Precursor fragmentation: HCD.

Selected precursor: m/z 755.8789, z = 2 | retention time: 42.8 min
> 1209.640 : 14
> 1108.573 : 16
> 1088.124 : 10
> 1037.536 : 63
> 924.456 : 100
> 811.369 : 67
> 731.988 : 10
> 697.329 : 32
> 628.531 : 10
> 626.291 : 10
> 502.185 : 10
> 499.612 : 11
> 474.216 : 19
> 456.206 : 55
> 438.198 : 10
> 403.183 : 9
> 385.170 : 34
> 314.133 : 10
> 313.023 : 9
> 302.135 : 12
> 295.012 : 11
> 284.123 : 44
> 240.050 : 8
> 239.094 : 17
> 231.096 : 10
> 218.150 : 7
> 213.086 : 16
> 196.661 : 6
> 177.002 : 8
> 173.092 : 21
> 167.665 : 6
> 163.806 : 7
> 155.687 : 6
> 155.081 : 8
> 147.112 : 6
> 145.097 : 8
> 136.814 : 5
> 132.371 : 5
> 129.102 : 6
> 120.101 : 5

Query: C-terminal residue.
K, lysine.

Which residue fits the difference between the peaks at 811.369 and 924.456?
Delta = 113.087; match: leucine or isoleucine (L/I) (residue mass 113.084).

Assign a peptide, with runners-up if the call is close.
ATETAILNANYMAK (confidence 99%)

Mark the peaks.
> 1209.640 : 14 y11
> 1108.573 : 16 y10
> 1088.124 : 10 none
> 1037.536 : 63 y9
> 924.456 : 100 y8
> 811.369 : 67 y7
> 731.988 : 10 none
> 697.329 : 32 y6
> 628.531 : 10 none
> 626.291 : 10 y5
> 502.185 : 10 none
> 499.612 : 11 none
> 474.216 : 19 b5
> 456.206 : 55 b5-H2O
> 438.198 : 10 none
> 403.183 : 9 b4
> 385.170 : 34 b4-H2O
> 314.133 : 10 none
> 313.023 : 9 none
> 302.135 : 12 b3
> 295.012 : 11 none
> 284.123 : 44 b3-H2O
> 240.050 : 8 none
> 239.094 : 17 none
> 231.096 : 10 internal TE
> 218.150 : 7 y2
> 213.086 : 16 internal TE-H2O
> 196.661 : 6 none
> 177.002 : 8 none
> 173.092 : 21 b2
> 167.665 : 6 none
> 163.806 : 7 none
> 155.687 : 6 none
> 155.081 : 8 b2-H2O
> 147.112 : 6 y1
> 145.097 : 8 a2
> 136.814 : 5 none
> 132.371 : 5 none
> 129.102 : 6 y1-H2O
> 120.101 : 5 none

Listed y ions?
y1, y2, y5, y6, y7, y8, y9, y10 and y11.

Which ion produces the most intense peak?
At m/z 924.456: y8, corresponding to the last 8 residues (LNANYMAK), charge 1+.

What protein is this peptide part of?
Glycine dehydrogenase (decarboxylating), mitochondrial (GLDC, P23378), residues 829 to 842.